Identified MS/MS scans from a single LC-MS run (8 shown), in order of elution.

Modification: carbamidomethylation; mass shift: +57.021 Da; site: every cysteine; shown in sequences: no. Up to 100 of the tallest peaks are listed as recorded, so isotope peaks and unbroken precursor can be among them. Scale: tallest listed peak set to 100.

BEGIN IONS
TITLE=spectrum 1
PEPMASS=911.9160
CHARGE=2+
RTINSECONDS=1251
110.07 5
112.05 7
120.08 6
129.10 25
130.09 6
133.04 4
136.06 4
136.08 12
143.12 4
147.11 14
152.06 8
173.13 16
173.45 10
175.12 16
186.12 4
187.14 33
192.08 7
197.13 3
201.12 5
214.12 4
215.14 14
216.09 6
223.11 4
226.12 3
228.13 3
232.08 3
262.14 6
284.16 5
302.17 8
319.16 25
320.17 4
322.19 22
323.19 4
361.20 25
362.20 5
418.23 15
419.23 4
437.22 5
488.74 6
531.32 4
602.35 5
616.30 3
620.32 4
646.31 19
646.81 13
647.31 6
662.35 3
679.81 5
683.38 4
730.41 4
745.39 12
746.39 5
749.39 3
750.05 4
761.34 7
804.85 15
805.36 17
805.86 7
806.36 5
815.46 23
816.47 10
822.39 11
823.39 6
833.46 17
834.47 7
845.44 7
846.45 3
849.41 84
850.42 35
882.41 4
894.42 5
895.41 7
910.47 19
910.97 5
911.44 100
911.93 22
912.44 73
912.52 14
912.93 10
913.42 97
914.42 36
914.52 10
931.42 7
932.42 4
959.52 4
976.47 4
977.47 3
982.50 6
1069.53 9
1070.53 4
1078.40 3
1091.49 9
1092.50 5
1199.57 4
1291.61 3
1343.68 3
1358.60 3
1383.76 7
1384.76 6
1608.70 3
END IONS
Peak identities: 147.11 [y1 +K]; 262.14 [y2 +D]; 319.16 [y3 +G]; 418.23 [y4 +V]; 531.32 [y5 +L]; 602.35 [y6 +A]; 730.41 [y7 +Q]; 845.44 [y8 +D]; 982.50 [y9 +H]; 1069.53 [y10 +S]; 1358.60 [y12 +CE]; 679.81 [y12(2+)]; 761.34 [y13(2+) +Y]; 1608.70 [y14 +S]; 804.85 [y14(2+)]; 215.14 [b2 +TI]; 302.17 [b3 +S]; 129.10 [y1-H2O]; 130.09 [y1-NH3]; 197.13 [b2-H2O]; 284.16 [b3-H2O]; 187.14 [a2]; 110.07 [imm H]; 133.04 [imm C(cam)]; 136.08 [imm Y]; 320.17 [y3 iso1]; 419.23 [y4 iso1]; 805.36 [y14(2+) iso1]; 805.86 [y14(2+) iso2]; 806.36 [y14(2+) iso3]; 846.45 [y8 iso1]; 1070.53 [y10 iso1]
Sequence: TISYCESHDQALVGDK, probability 0.99
Error: -1.6 ppm | Bond coverage: 13 of 15 | Order taken from the database: T1-I2, C5-E6

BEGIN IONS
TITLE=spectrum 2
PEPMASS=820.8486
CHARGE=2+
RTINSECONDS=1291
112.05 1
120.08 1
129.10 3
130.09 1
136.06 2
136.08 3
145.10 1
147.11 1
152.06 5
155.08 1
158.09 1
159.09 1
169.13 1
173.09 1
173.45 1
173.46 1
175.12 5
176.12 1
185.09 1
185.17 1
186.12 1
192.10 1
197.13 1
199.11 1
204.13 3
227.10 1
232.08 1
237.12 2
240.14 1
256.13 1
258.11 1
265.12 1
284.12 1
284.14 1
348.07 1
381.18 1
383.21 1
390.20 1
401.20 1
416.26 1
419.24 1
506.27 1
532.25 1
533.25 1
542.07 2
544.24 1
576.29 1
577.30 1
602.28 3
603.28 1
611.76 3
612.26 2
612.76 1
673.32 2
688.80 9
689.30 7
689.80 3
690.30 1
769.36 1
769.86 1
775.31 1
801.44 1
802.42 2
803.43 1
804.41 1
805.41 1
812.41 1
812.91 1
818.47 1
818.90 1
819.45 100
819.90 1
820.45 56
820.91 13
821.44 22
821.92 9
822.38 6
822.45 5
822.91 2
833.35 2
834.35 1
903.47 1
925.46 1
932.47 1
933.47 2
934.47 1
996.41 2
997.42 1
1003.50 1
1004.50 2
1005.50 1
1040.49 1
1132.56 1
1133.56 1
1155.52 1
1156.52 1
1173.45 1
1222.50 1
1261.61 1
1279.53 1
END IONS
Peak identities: 147.11 [y1 +K]; 204.13 [y2 +G]; 390.20 [y4 +AD]; 602.28 [y6 +PD]; 673.32 [y7 +A]; 833.35 [y8 +C]; 996.41 [y9 +Y]; 1222.50 [y11 +PE]; 611.76 [y11(2+)]; 1279.53 [y12 +G]; 688.80 [y13(2+) +P]; 265.12 [b2 +YT]; 129.10 [y1-H2O]; 130.09 [y1-NH3]; 186.12 [y2-H2O]; 237.12 [a2]; 256.13 [int. TPG]; 284.12 [int. GPE]; 381.18 [int. PGPE]; 544.24 [int. PGPEY]; 136.08 [imm Y]; 603.28 [y6 iso1]; 612.26 [y11(2+) iso1]; 612.76 [y11(2+) iso2]; 689.30 [y13(2+) iso1]; 689.80 [y13(2+) iso2]; 690.30 [y13(2+) iso3]; 834.35 [y8 iso1]; 997.42 [y9 iso1]
Sequence: YTPGPEYCAPDADGK, probability 0.99
Error: +0.1 ppm | Bond coverage: 10 of 14 | Order taken from the database: Y1-T2, P5-E6, P10-D11, A12-D13

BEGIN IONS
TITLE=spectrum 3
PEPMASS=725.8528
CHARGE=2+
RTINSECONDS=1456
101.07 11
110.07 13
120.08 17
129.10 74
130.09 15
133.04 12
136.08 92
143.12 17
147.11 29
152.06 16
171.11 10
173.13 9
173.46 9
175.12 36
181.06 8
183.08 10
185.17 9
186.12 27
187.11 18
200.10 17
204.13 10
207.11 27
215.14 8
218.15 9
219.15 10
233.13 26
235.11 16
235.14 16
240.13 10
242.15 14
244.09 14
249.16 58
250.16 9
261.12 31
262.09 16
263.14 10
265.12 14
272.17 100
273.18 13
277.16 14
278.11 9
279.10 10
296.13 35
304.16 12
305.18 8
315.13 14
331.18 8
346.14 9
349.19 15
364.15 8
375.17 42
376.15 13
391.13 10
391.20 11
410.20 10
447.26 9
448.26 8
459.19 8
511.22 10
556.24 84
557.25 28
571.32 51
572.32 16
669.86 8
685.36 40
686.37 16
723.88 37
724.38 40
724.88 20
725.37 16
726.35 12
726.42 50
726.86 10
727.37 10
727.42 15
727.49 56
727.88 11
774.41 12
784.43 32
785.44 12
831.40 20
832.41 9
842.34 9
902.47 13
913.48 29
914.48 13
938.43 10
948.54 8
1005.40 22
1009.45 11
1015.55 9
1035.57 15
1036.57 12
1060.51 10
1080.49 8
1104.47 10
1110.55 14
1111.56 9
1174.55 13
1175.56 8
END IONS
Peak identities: 175.12 [y1 +R]; 304.16 [y2 +E]; 571.32 [y5 +PGI]; 685.36 [y6 +N]; 784.43 [y7 +V]; 913.48 [y8 +E]; 1060.51 [y9 +M(ox)]; 1174.55 [y10 +N]; 277.16 [b2 +YI]; 391.20 [b3 +N]; 1110.55 [y10-CH4SO]; 249.16 [a2]; 375.17 [int. INM(ox)]; 376.15 [int. M(ox)EV]; 391.13 [int. NM(ox)E]; 136.08 [imm Y]; 250.16 [a2 iso1]; 572.32 [y5 iso1]; 686.37 [y6 iso1]; 785.44 [y7 iso1]; 914.48 [y8 iso1]; 1111.56 [y10-CH4SO iso1]; 1175.56 [y10 iso1]
Sequence: YINM(ox)EVNPGIER, probability 0.99
Error: -0.8 ppm | Bond coverage: 8 of 11 | Order taken from the database: Y1-I2, P8-I10

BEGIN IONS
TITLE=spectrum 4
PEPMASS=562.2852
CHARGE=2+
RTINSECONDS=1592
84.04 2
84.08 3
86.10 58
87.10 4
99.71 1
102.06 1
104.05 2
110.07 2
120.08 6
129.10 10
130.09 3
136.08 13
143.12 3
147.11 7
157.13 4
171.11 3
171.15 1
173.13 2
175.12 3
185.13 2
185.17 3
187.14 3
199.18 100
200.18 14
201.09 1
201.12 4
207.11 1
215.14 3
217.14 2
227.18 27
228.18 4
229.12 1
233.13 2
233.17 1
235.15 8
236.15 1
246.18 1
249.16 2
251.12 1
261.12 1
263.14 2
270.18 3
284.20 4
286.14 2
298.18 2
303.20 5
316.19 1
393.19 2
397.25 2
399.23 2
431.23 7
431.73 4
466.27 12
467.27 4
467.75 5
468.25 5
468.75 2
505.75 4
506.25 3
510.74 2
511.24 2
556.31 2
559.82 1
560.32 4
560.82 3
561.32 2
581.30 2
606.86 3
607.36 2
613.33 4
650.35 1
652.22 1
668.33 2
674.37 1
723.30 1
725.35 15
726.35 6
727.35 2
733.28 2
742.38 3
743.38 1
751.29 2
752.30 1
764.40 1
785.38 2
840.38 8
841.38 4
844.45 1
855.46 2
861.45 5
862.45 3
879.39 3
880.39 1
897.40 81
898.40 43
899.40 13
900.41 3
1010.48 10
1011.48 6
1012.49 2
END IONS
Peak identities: 147.11 [y1 +K]; 246.18 [y2 +V]; 303.20 [y3 +G]; 466.27 [y4 +Y]; 581.30 [y5 +D]; 668.33 [y6 +S]; 725.35 [y7 +G]; 840.38 [y8 +D]; 897.40 [y9 +G]; 1010.48 [y10 +L]; 505.75 [y10(2+)]; 227.18 [b2 +LL]; 284.20 [b3 +G]; 399.23 [b4 +D]; 129.10 [y1-H2O]; 130.09 [y1-NH3]; 879.39 [y9-H2O]; 199.18 [a2]; 143.12 [int. LG-CO]; 171.11 [int. LG]; 286.14 [int. LGD]; 84.08 [imm K-NH3]; 86.10 [imm L/I]; 136.08 [imm Y]; 87.10 [imm L/I iso1]; 200.18 [a2 iso1]; 228.18 [b2 iso1]; 467.27 [y4 iso1]; 506.25 [y10(2+) iso1]; 726.35 [y7 iso1]; 727.35 [y7 iso2]; 841.38 [y8 iso1]; 880.39 [y9-H2O iso1]; 898.40 [y9 iso1]; 899.40 [y9 iso2]; 900.41 [y9 iso3]; 1011.48 [y10 iso1]; 1012.49 [y10 iso2]
Sequence: LLGDGSDYGVK, probability 0.99
Error: +0.1 ppm | Bond coverage: 10 of 10 | Order taken from the database: none

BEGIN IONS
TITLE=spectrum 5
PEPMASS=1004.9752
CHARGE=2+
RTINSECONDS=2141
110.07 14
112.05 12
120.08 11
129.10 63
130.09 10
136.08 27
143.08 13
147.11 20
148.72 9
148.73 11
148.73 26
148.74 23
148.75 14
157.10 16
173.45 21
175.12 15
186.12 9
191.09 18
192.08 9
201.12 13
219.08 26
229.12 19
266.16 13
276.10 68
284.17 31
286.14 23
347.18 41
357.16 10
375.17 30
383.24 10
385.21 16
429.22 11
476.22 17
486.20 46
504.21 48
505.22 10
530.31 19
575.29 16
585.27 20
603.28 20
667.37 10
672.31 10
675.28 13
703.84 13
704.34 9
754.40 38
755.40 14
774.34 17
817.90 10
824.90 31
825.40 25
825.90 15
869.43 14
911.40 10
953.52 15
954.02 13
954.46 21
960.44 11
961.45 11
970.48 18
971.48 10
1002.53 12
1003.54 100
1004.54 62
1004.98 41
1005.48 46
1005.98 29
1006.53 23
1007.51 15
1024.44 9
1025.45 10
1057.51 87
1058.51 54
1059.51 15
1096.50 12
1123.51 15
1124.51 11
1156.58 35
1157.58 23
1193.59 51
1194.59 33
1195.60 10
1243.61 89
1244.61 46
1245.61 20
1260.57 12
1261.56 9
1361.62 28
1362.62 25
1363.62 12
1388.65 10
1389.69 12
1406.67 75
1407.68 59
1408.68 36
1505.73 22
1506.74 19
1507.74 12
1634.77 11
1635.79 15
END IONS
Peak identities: 147.11 [y1 +K]; 284.17 [y2 +H]; 383.24 [y3 +V]; 530.31 [y4 +F]; 667.37 [y5 +H]; 754.40 [y6 +S]; 869.43 [y7 +D]; 970.48 [y8 +T]; 1057.51 [y9 +S]; 1156.58 [y10 +V]; 1243.61 [y11 +S]; 1406.67 [y12 +Y]; 703.84 [y12(2+)]; 1505.73 [y13 +V]; 1634.77 [y14 +E]; 817.90 [y14(2+)]; 219.08 [b2 +SM]; 276.10 [b3 +G]; 375.17 [b4 +V]; 504.21 [b5 +E]; 603.28 [b6 +V]; 129.10 [y1-H2O]; 130.09 [y1-NH3]; 266.16 [y2-H2O]; 1388.65 [y12-H2O]; 357.16 [b4-H2O]; 486.20 [b5-H2O]; 585.27 [b6-H2O]; 191.09 [a2]; 347.18 [a4]; 476.22 [a5]; 575.29 [a6]; 1004.98 [prec(2+)]; 157.10 [int. GV]; 201.12 [int. VE-CO]; 229.12 [int. VE]; 286.14 [int. GVE]; 385.21 [int. GVEV]; 110.07 [imm H]; 120.08 [imm F]; 136.08 [imm Y]; 505.22 [b5 iso1]; 704.34 [y12(2+) iso1]; 755.40 [y6 iso1]; 971.48 [y8 iso1]; 1005.48 [prec(2+) iso1]; 1005.98 [prec(2+) iso2]; 1058.51 [y9 iso1]; 1059.51 [y9 iso2]; 1157.58 [y10 iso1]; 1244.61 [y11 iso1]; 1245.61 [y11 iso2]; 1407.68 [y12 iso1]; 1408.68 [y12 iso2]; 1506.74 [y13 iso1]; 1507.74 [y13 iso2]; 1635.79 [y14 iso1]
Sequence: SMGVEVYSVSTDSHFVHK, probability 0.99
Error: -0.1 ppm | Bond coverage: 16 of 17 | Order taken from the database: S1-M2

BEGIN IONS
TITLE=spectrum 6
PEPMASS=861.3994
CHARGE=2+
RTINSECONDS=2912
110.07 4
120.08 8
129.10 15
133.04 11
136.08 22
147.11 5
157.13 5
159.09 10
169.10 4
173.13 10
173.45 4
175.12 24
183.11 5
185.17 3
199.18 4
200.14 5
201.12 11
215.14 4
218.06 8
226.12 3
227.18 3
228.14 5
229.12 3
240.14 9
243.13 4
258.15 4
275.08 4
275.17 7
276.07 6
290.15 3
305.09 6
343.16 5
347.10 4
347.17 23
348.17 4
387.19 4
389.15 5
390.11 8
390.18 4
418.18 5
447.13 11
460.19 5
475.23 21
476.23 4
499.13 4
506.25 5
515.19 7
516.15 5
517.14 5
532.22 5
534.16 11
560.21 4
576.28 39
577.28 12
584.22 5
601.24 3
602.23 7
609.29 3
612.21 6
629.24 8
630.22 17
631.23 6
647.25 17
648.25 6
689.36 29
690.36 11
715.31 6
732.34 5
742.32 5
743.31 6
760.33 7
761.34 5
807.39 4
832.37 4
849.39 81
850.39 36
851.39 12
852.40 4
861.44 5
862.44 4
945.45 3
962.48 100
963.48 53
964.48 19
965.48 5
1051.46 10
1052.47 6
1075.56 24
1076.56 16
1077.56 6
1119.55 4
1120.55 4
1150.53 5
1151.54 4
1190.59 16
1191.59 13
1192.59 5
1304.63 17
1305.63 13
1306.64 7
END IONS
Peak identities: 175.12 [y1 +R]; 290.15 [y2 +D]; 347.17 [y3 +G]; 475.23 [y4 +Q]; 576.28 [y5 +T]; 689.36 [y6 +L]; 849.39 [y7 +C]; 962.48 [y8 +L]; 1075.56 [y9 +I]; 1190.59 [y10 +D]; 1304.63 [y11 +N]; 201.12 [b2 +LS]; 258.15 [b3 +G]; 418.18 [b4 +C]; 532.22 [b5 +N]; 647.25 [b6 +D]; 760.33 [b7 +I]; 832.37 [y7-NH3]; 945.45 [y8-NH3]; 183.11 [b2-H2O]; 240.14 [b3-H2O]; 515.19 [b5-NH3]; 629.24 [b6-H2O]; 630.22 [b6-NH3]; 742.32 [b7-H2O]; 743.31 [b7-NH3]; 173.13 [a2]; 390.18 [a4]; 732.34 [a7]; 199.18 [int. IL-CO]; 215.14 [int. LT]; 218.06 [int. GC]; 227.18 [int. IL]; 229.12 [int. DI]; 275.08 [int. CN]; 305.09 [int. SGC]; 343.16 [int. NDI]; 390.11 [int. CND]; 447.13 [int. GCND]; 133.04 [imm C(cam)]; 348.17 [y3 iso1]; 476.23 [y4 iso1]; 577.28 [y5 iso1]; 631.23 [b6-NH3 iso1]; 648.25 [b6 iso1]; 690.36 [y6 iso1]; 761.34 [b7 iso1]; 850.39 [y7 iso1]; 851.39 [y7 iso2]; 852.40 [y7 iso3]; 963.48 [y8 iso1]; 964.48 [y8 iso2]; 965.48 [y8 iso3]; 1076.56 [y9 iso1]; 1077.56 [y9 iso2]; 1191.59 [y10 iso1]; 1192.59 [y10 iso2]; 1305.63 [y11 iso1]; 1306.64 [y11 iso2]
Sequence: LSGCNDILCLTQGDR, probability 0.99
Error: -1.7 ppm | Bond coverage: 13 of 14 | Order taken from the database: L1-S2

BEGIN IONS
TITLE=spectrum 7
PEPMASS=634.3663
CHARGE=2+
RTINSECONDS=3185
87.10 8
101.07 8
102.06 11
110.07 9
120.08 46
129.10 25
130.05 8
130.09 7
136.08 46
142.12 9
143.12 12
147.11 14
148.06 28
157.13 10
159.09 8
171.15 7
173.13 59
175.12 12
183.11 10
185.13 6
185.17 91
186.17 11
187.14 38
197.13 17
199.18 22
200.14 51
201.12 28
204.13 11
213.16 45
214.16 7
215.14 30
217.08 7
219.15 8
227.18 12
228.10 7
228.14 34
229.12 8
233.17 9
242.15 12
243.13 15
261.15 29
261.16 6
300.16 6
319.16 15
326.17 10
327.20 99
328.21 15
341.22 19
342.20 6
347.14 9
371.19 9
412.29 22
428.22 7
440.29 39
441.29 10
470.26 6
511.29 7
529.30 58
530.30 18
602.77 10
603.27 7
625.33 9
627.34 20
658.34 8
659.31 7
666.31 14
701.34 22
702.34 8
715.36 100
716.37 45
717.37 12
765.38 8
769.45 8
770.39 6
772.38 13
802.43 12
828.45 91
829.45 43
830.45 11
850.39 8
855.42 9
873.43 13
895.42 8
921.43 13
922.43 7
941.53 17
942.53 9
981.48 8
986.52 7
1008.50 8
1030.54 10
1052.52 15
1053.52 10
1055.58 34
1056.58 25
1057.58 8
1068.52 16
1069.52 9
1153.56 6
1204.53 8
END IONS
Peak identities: 147.11 [y1 +K]; 204.13 [y2 +G]; 319.16 [y3 +D]; 529.30 [y5 +PI]; 658.34 [y6 +E]; 715.36 [y7 +G]; 828.45 [y8 +L]; 941.53 [y9 +I]; 1055.58 [y10 +N]; 213.16 [b2 +VI]; 327.20 [b3 +N]; 440.29 [b4 +I]; 129.10 [y1-H2O]; 130.09 [y1-NH3]; 511.29 [y5-H2O]; 185.17 [a2]; 412.29 [a4]; 300.16 [int. LGE]; 326.17 [int. PID]; 341.22 [int. INI]; 102.06 [imm E]; 186.17 [a2 iso1]; 328.21 [b3 iso1]; 441.29 [b4 iso1]; 530.30 [y5 iso1]; 716.37 [y7 iso1]; 717.37 [y7 iso2]; 829.45 [y8 iso1]; 830.45 [y8 iso2]; 942.53 [y9 iso1]; 1056.58 [y10 iso1]; 1057.58 [y10 iso2]
Sequence: VINILGEPIDGK, probability 0.99
Error: -0.2 ppm | Bond coverage: 9 of 11 | Order taken from the database: V1-I2, P8-I9

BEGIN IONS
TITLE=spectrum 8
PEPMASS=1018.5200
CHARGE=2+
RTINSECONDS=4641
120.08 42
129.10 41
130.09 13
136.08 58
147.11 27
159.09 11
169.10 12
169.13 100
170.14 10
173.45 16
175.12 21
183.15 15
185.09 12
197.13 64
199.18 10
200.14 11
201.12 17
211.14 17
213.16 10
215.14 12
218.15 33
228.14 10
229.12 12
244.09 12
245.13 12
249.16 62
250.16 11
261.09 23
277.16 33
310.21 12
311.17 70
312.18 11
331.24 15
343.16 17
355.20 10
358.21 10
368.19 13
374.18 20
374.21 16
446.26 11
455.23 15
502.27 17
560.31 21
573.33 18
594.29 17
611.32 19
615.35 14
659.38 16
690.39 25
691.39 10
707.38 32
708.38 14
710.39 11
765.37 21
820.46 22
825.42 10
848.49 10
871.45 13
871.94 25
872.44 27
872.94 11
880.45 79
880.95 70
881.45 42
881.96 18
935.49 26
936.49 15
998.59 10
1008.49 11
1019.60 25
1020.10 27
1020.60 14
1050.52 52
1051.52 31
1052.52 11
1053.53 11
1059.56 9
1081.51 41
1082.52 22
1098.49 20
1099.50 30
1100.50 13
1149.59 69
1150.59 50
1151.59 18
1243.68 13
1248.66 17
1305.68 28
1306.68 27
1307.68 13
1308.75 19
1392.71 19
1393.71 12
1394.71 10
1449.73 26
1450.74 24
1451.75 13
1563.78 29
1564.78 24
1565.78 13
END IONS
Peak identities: 147.11 [y1 +K]; 218.15 [y2 +A]; 331.24 [y3 +I]; 446.26 [y4 +D]; 560.31 [y5 +N]; 707.38 [y6 +F]; 820.46 [y7 +I]; 935.49 [y8 +D]; 1050.52 [y9 +D]; 1149.59 [y10 +V]; 1248.66 [y11 +V]; 1305.68 [y12 +G]; 1392.71 [y13 +S]; 1449.73 [y14 +G]; 1563.78 [y15 +N]; 880.45 [y17(2+) +PV]; 277.16 [b2 +YL]; 374.21 [b3 +P]; 129.10 [y1-H2O]; 130.09 [y1-NH3]; 200.14 [y2-H2O]; 201.12 [y2-NH3]; 871.45 [y17-H2O(2+)]; 871.94 [y17-NH3(2+)]; 249.16 [a2]; 169.13 [int. PV-CO]; 183.15 [int. LP-CO]; 197.13 [int. PV]; 211.14 [int. LP]; 229.12 [int. DI]; 310.21 [int. LPV]; 311.17 [int. PVN]; 343.16 [int. NDI]; 368.19 [int. PVNG]; 455.23 [int. PVNGS]; 120.08 [imm F]; 136.08 [imm Y]; 170.14 [int. PV-CO iso1]; 250.16 [a2 iso1]; 312.18 [int. PVN iso1]; 708.38 [y6 iso1]; 872.44 [y17-NH3(2+) iso1]; 872.94 [y17-NH3(2+) iso2]; 880.95 [y17(2+) iso1]; 881.45 [y17(2+) iso2]; 881.96 [y17(2+) iso3]; 936.49 [y8 iso1]; 1051.52 [y9 iso1]; 1052.52 [y9 iso2]; 1053.53 [y9 iso3]; 1150.59 [y10 iso1]; 1151.59 [y10 iso2]; 1306.68 [y12 iso1]; 1307.68 [y12 iso2]; 1393.71 [y13 iso1]; 1394.71 [y13 iso2]; 1450.74 [y14 iso1]; 1451.75 [y14 iso2]; 1564.78 [y15 iso1]; 1565.78 [y15 iso2]
Sequence: YLPVNGSGVVDDIFNDIAK, probability 0.99
Error: -0.4 ppm | Bond coverage: 17 of 18 | Order taken from the database: Y1-L2

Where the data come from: Experimental condition: organism: mouse cecal microbiota; treatment: 100% U-13C glucose labelling; medium: deoxygenated M9 medium with 0.3 g/L sodium thioglycolate; setting: anaerobic incubation. Cleavage enzyme: trypsin. The peptide ions were fragmented by HCD; the mass spectrometer was Orbitrap Fusion Lumos.